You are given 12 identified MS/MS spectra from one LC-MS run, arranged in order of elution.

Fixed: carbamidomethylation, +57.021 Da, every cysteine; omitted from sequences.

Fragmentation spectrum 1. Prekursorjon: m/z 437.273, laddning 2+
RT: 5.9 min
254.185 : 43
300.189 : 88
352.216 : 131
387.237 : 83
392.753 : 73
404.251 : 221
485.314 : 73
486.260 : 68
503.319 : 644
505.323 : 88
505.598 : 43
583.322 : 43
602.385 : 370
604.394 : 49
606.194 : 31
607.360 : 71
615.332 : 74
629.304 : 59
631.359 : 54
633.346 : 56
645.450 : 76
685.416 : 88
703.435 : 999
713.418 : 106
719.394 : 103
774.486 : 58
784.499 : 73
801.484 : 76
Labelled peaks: [(404.25, "y3 +EKK"), (503.32, "y4 +V"), (602.39, "y5 +V"), (703.44, "y6 +T"), (352.22, "y6²⁺"), (485.31, "y4-H2O"), (685.42, "y6-H2O"), (784.50, "y7-H2O"), (392.75, "y7-H2O²⁺"), (300.19, "internal VTV")]
Peptide candidates:
  AVTVVEKK (firm, 98%)
Modified residues: none | Elemental formula: C39H72N10O12 | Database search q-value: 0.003 | Order not shown by the fragments: A1-V2, E6-K8

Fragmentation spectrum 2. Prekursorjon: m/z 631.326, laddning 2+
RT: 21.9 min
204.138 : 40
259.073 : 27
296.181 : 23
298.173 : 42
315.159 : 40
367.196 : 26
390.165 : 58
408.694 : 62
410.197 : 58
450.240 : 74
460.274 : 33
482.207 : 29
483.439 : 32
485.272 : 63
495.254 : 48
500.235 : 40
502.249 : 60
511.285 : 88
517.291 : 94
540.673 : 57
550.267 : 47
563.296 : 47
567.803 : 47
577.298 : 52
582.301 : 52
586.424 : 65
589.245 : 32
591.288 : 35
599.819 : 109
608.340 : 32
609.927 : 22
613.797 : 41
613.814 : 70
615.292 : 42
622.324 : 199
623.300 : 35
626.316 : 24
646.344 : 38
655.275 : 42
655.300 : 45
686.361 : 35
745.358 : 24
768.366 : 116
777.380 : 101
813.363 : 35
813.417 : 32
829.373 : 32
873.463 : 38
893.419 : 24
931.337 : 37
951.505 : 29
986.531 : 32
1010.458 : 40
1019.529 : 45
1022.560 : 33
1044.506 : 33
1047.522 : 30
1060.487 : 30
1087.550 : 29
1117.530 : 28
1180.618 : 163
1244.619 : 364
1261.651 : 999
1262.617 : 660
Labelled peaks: [(460.27, "y4"), (517.29, "y5 +G"), (646.34, "y6 +E"), (777.38, "y7 +M"), (1019.53, "y9 +NK"), (485.27, "b4"), (745.36, "b6 +ME"), (1044.51, "b9 +GEI"), (315.16, "y6-NH3²⁺"), (622.32, "parent-H2O²⁺"), (1261.65, "parent")]
Peptide candidates:
  ELNKMEGEIAK (good, 90%)
Modified residues: none | Elemental formula: C53H92N14O19S | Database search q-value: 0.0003 | Order not shown by the fragments: E1-L2, N3-K4, E8-I9, A10-K11

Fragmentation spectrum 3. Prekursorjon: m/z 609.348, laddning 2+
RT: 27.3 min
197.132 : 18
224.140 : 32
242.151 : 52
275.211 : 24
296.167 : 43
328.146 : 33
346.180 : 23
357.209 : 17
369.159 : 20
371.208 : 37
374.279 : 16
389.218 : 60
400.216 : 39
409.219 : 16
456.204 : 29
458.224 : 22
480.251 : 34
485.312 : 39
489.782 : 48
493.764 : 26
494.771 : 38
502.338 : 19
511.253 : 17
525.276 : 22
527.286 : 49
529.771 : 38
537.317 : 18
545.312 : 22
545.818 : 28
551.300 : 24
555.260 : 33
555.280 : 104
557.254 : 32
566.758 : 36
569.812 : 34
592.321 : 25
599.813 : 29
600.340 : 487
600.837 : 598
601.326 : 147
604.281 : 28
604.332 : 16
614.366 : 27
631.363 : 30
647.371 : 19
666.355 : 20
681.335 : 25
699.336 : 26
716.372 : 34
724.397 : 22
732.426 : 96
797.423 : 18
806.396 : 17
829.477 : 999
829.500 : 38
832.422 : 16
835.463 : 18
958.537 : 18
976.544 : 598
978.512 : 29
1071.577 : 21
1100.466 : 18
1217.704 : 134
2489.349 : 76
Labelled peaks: [(275.21, "y2 +KK"), (374.28, "y3 +V"), (502.34, "y4 +Q"), (732.43, "y6 +TE"), (829.48, "y7 +P"), (976.54, "y8 +F"), (545.31, "y9²⁺ +I"), (242.15, "b2 +QI"), (389.22, "b3 +F"), (716.37, "b6 +PTE"), (1071.58, "b9 +QVK"), (485.31, "y4-NH3"), (958.54, "y8-H2O"), (224.14, "b2-H2O"), (371.21, "b3-H2O"), (699.34, "b6-NH3"), (527.29, "b9-H2O²⁺"), (600.34, "parent-H2O²⁺"), (600.84, "parent-NH3²⁺"), (458.22, "internal TEQV"), (555.28, "internal PTEQV"), (545.82, "y9²⁺ M+1")]
Peptide candidates:
  QIFPTEQVKK (firm, 99%)
Modified residues: none | Elemental formula: C56H92N14O16 | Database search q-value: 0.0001 | Order not shown by the fragments: T5-E6

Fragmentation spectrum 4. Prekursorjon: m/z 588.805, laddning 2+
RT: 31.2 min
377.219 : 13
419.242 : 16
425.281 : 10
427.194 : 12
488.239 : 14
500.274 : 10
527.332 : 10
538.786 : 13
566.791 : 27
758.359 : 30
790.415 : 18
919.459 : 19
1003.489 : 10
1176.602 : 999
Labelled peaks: [(419.24, "y3 +LMR"), (790.42, "y6 +EIE"), (919.46, "y7 +E"), (758.36, "b6"), (1176.60, "parent")]
Peptide candidates:
  TREEIELMR (good, 90%)
Modified residues: none | Elemental formula: C48H85N15O17S | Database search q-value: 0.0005 | Order not shown by the fragments: T1-R2, E4-E6, L7-R9

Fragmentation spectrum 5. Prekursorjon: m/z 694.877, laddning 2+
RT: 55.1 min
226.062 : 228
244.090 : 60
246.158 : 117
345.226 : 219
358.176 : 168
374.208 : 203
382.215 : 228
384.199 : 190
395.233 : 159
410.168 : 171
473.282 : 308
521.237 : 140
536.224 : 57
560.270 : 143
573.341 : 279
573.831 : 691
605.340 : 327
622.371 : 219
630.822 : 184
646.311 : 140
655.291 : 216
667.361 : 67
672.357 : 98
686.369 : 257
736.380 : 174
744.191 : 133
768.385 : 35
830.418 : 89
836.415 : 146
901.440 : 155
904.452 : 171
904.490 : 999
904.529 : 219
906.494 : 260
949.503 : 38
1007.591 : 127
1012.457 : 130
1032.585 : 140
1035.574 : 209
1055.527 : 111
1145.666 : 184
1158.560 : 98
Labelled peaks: [(345.23, "y3 +LGR"), (904.49, "y8"), (1032.59, "y9 +K"), (1145.67, "y10 +L"), (573.34, "y10²⁺"), (244.09, "b2 +NE"), (768.39, "b7"), (686.37, "parent-NH3²⁺"), (560.27, "internal PADYL")]
Peptide candidates:
  NELKPADYLLGR (good, 90%)
Modified residues: none | Elemental formula: C62H101N17O19 | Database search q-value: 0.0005 | Order not shown by the fragments: N1-E2, P5-D7, Y8-L9, L10-R12

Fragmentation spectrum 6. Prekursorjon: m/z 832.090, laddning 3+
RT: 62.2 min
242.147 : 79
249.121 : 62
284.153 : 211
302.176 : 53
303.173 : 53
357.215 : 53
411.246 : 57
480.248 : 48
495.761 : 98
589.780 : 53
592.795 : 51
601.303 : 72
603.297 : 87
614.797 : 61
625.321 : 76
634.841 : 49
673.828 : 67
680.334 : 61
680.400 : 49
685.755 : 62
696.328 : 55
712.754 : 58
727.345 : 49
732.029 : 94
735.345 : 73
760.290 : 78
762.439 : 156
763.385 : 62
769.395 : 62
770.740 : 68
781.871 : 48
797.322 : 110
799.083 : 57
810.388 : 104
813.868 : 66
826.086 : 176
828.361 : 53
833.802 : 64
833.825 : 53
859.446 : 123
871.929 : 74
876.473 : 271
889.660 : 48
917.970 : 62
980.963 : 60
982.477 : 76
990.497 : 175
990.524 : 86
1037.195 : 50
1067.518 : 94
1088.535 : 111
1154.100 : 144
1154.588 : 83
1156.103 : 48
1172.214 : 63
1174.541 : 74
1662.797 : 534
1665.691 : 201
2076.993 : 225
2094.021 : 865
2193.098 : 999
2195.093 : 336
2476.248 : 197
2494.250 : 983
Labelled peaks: [(762.44, "y7"), (876.47, "y8 +N"), (990.52, "y9 +N"), (495.76, "y9²⁺"), (859.45, "y15²⁺"), (990.50, "y17²⁺ +FD"), (2094.02, "y18 +N"), (2193.10, "y19 +V"), (769.40, "y20³⁺ +I"), (302.18, "b3 +TSI"), (614.80, "b11²⁺"), (696.33, "b12²⁺ +Y"), (625.32, "y11-NH3²⁺"), (2076.99, "y18-NH3"), (1088.54, "y19-NH3²⁺"), (826.09, "parent-H2O³⁺"), (2494.25, "parent")]
Peptide candidates:
  TSIVNFDNHSLYLNNATDLSKK (good, 90%)
Modified residues: none | Elemental formula: C109H172N30O37 | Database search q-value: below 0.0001 | Order not shown by the fragments: T1-S2, F6-D7, N8-L11, A16-K22

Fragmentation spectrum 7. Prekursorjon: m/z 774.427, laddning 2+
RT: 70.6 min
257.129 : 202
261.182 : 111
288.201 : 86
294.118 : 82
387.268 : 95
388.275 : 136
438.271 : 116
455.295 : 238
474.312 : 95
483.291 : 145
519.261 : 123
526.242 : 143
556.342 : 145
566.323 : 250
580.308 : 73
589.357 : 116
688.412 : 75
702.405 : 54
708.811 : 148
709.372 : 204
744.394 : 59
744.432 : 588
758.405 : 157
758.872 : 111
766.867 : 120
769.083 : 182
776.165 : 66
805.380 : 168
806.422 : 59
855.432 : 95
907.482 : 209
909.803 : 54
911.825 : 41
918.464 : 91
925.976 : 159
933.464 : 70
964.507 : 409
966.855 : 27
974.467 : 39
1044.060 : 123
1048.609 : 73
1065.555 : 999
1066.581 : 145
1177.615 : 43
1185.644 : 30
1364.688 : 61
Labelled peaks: [(288.20, "y2 +IR"), (387.27, "y3 +V"), (744.43, "y6 +ELD"), (907.48, "y7 +Y"), (964.51, "y8 +G"), (1065.56, "y9 +T"), (483.29, "b5"), (933.46, "b9"), (709.37, "y13-NH3²⁺"), (566.32, "b6-H2O"), (455.30, "a5")]
Peptide candidates:
  LAGQLTGYELDVIR (firm, 99%)
Modified residues: none | Elemental formula: C69H114N18O22 | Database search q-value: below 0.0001 | Order not shown by the fragments: L1-L5, L10-D11, I13-R14

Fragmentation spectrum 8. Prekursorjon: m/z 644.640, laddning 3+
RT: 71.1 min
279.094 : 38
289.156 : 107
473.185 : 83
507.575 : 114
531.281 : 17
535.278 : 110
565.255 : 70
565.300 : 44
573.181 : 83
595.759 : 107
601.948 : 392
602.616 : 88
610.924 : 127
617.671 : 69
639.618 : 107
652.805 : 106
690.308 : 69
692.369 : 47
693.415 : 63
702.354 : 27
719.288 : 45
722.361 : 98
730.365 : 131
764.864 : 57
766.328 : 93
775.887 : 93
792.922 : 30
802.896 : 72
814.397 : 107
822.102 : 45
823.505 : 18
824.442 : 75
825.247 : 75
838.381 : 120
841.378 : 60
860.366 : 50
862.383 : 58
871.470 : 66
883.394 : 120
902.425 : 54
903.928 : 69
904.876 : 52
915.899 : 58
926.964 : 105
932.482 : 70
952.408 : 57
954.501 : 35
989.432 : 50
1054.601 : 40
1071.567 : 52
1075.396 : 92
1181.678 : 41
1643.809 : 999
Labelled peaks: [(954.50, "y7"), (730.37, "y11²⁺"), (1643.81, "y13 +PS"), (902.43, "y14²⁺ +C"), (601.95, "y14³⁺"), (473.19, "b5"), (690.31, "internal PSYDLN")]
Peptide candidates:
  GACPSYDLNDFELFRK (good, 90%)
Modified residues: only the fixed ones | Elemental formula: C86H126N22O27S | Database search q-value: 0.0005 | Order not shown by the fragments: G1-A2, P4-S5, Y6-N9, D10-K16

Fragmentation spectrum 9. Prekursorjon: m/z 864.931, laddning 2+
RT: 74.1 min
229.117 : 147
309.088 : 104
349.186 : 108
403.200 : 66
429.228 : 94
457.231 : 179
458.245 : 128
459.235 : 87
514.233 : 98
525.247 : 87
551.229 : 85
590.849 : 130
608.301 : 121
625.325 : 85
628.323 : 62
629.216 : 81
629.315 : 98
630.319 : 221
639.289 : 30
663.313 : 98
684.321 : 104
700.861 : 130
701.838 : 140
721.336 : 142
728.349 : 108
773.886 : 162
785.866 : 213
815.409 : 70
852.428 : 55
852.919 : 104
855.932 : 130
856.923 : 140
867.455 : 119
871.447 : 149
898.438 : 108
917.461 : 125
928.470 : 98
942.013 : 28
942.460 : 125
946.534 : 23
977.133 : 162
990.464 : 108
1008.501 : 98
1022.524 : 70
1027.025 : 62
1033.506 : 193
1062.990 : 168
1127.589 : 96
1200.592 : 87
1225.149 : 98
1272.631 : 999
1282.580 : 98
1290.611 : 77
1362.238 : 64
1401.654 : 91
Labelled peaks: [(1401.65, "y12"), (229.12, "b2 +EV"), (457.23, "b4 +VE"), (625.33, "b6 +PA"), (1272.63, "b12"), (852.43, "y7-H2O"), (855.93, "parent-H2O²⁺"), (403.20, "internal PAYA")]
Peptide candidates:
  EVVEPAYAEIGNYFK (good, 90%)
Modified residues: none | Elemental formula: C81H117N17O25 | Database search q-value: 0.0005 | Order not shown by the fragments: E1-V2, P5-A6, Y7-N12, Y13-K15

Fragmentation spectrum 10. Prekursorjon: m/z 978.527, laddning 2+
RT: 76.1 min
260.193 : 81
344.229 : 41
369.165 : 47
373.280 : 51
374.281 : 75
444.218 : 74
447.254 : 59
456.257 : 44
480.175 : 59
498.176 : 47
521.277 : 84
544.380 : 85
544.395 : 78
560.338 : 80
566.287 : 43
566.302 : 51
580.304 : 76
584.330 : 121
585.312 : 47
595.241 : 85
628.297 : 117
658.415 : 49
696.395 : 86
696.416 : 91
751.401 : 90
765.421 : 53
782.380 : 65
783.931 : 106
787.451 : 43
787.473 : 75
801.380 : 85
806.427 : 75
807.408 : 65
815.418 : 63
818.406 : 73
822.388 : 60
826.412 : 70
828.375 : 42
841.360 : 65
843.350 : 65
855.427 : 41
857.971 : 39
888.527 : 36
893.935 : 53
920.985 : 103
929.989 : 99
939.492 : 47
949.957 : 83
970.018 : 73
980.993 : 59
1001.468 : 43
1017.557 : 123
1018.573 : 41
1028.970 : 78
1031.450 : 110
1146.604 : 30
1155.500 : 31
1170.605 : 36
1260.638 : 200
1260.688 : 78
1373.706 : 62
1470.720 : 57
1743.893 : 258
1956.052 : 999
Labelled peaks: [(260.19, "y2 +IK"), (373.28, "y3 +L"), (658.42, "y6 +DGI"), (787.45, "y7 +E"), (1017.56, "y9 +MV"), (1146.60, "y10 +E"), (1260.64, "y11 +N"), (751.40, "y13²⁺ +QL"), (815.42, "y14²⁺ +Q"), (1743.89, "y15 +N"), (696.40, "b6"), (939.49, "b8 +NE"), (806.43, "y14-H2O²⁺"), (566.29, "b5-NH3"), (970.02, "parent-NH3²⁺")]
Peptide candidates:
  VLNQQLNEMVEDGILIK (firm, 99%)
Modified residues: none | Elemental formula: C85H146N22O28S | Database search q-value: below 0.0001 | Order not shown by the fragments: V1-L2, Q5-L6, M9-V10, D12-I14, I16-K17

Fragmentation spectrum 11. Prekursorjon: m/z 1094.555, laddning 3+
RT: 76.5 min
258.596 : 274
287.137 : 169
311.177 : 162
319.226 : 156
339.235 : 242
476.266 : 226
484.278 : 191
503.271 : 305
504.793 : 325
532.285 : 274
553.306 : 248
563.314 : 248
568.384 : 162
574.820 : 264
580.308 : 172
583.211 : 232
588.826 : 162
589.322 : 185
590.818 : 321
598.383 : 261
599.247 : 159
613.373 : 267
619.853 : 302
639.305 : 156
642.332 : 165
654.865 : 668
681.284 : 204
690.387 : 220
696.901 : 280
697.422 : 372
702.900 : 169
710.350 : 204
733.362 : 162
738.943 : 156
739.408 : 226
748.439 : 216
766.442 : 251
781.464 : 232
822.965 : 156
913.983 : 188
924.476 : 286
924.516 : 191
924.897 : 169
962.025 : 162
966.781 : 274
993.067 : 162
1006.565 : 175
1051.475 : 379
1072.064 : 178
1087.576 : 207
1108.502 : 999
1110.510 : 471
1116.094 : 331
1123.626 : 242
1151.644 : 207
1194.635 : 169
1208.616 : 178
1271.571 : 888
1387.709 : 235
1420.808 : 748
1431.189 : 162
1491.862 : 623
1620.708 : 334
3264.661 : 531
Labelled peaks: [(1051.48, "y9"), (1108.50, "y10 +G"), (1271.57, "y11 +Y"), (1620.71, "y14 +DAY"), (476.27, "b9²⁺"), (1123.63, "b11 +AT"), (1194.64, "b12 +A"), (1420.81, "b14 +LL"), (1491.86, "b15 +A"), (924.52, "b19²⁺"), (1087.58, "b21²⁺ +YY"), (1116.09, "b22²⁺ +G"), (1208.62, "b24²⁺ +AN"), (503.27, "b10-NH3²⁺"), (553.31, "b11-H2O²⁺"), (588.83, "b12-H2O²⁺"), (589.32, "b12-NH3²⁺"), (822.97, "b17-NH3²⁺"), (287.14, "internal NAT")]
Peptide candidates:
  KALAIDPQNATALLAIGDAYYGANNQNEAYK (good, 90%)
Modified residues: none | Elemental formula: C145H225N39O48 | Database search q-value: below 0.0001 | Order not shown by the fragments: K1-N9, A10-T11, I16-G17, D18-A19, A23-N24, N25-K31

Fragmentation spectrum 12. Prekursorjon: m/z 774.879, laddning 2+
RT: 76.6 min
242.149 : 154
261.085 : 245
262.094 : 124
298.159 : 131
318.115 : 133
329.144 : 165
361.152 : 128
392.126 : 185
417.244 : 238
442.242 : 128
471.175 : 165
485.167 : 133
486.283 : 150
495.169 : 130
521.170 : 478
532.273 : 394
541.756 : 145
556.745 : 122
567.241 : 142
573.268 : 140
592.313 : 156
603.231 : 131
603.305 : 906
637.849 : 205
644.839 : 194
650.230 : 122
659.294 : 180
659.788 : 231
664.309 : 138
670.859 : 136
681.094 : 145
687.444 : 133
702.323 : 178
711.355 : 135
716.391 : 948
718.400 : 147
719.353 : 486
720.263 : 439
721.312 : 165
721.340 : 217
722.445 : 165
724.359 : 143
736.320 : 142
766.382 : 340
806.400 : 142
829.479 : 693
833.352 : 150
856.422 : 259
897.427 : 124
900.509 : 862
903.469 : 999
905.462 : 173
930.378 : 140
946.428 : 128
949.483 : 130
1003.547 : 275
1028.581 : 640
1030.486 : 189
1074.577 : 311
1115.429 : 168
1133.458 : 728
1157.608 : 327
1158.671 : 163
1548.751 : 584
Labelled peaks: [(417.24, "y3 +LER"), (532.27, "y4 +D"), (603.31, "y5 +A"), (716.39, "y6 +L"), (829.48, "y7 +L"), (900.51, "y8 +A"), (486.28, "y9²⁺ +A"), (1028.58, "y10 +G"), (1157.61, "y11 +E"), (644.84, "y12²⁺ +M"), (261.09, "b2 +ME"), (392.13, "b3 +M"), (521.17, "b4 +E"), (720.26, "b7 +GAA"), (833.35, "b8 +L"), (946.43, "b9 +L"), (442.24, "y8-NH3²⁺"), (329.14, "internal EGAA")]
Peptide candidates:
  MEMEGAALLADLER (good, 90%)
Modified residues: none | Elemental formula: C64H109N17O23S2 | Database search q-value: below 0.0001 | Order not shown by the fragments: M1-E2, L12-R14

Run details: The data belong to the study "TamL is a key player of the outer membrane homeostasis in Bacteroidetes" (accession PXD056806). Source species: Flavobacterium johnsoniae. Outer membrane or OMV proteins digested by FASP with trypsin; nanoLC (C18 Aurora 25 cm, 60 min gradient) on timsTOF Pro with DDA-PASEF. The sample: medium: CYE medium. Cleavage enzyme: trypsin. Measured on timsTOF Pro.